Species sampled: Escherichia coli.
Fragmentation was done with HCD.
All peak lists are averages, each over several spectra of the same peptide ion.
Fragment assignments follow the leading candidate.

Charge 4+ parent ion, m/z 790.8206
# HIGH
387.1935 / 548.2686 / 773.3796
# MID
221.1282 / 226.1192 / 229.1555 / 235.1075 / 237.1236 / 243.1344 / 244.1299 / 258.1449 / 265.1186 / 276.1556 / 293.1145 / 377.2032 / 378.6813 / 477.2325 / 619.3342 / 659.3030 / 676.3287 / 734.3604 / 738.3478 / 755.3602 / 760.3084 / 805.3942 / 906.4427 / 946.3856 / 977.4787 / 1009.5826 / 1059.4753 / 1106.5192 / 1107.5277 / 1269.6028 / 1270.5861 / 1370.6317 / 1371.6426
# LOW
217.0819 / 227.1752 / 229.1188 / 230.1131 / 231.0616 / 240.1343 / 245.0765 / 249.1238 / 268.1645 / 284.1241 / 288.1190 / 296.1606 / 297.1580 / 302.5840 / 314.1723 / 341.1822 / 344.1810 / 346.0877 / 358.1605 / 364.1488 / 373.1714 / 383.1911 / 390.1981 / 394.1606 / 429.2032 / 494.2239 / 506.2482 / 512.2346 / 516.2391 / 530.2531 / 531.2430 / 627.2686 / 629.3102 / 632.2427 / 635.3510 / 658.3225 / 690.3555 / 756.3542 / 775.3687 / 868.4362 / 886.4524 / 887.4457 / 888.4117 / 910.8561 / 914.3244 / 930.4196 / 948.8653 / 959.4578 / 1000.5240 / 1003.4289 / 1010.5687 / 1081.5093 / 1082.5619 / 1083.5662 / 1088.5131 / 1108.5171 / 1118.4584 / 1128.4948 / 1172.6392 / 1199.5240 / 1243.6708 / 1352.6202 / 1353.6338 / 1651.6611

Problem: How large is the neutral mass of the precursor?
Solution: Computed: 3159.253 Da. Method: (m/z − 1.00728) × 4.

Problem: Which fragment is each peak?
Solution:
y2 +EK 276.1556
y3 +N 390.1981
y4 +S 477.2325
y5 +A 548.2686
y6 +Q 676.3287
y7 +P 773.3796
y7++ 387.1935
y8 +D 888.4117
y9 +D 1003.4289
y10 +D 1118.4584
b2 +FT 249.1238
b3 +D 364.1488
b5 +MH 632.2427
b6 +Q 760.3084
b7 +W 946.3856
b8 +I 1059.4753
b11 +C(gsh)AL 1651.6611
y2-H2O 258.1449
y3-NH3 373.1714
y4-H2O++ 230.1131
y5-NH3 531.2430
y6-H2O 658.3225
y6-NH3 659.3030
y7-H2O 755.3602
y7-NH3 756.3542
y7-NH3++ 378.6813
a2 221.1282
internal-TD 217.0819
internal-PQ 226.1192
internal-DD 231.0616
internal-LE 243.1344
internal-ED 245.0765
internal-ALE-H2O 296.1606
internal-PQA 297.1580
internal-ALE 314.1723
internal-DDD 346.0877
internal-LED 358.1605
internal-ALED 429.2032
internal-PQASNE 627.2686

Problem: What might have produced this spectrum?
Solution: FTDMHQWIC(gsh)ALEDFDDDPQASNEK
Estimated probability: 0.99

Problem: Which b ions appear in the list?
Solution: b2, b3, b5, b6, b7, b8 and b11.